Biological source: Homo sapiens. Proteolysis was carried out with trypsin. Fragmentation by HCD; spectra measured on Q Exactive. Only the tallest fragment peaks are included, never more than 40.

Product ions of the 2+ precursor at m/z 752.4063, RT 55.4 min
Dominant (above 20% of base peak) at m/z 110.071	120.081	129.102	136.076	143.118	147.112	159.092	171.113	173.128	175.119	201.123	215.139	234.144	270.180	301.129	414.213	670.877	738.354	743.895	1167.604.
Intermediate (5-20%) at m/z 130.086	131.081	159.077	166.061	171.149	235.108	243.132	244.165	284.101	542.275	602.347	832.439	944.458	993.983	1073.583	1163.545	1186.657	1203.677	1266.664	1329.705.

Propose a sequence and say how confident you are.
YHLQLFEELRR
Probability: 0.99

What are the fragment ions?
mz,ion
120.081,imm F
136.076,imm Y
301.129,b2
175.119,y1
110.071,imm H
743.895,prec-NH3++
414.213,b3
215.139,internal EL-CO
670.877,y10++
602.347,y9++
1329.705,b10
243.132,internal EL
1186.657,y9-NH3
1073.583,y8-NH3
1203.677,y9
832.439,y6-NH3
542.275,b4

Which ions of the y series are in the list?
y1, y9 and y10.

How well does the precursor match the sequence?
Theory gives m/z 752.4070; the error is then -0.9 ppm.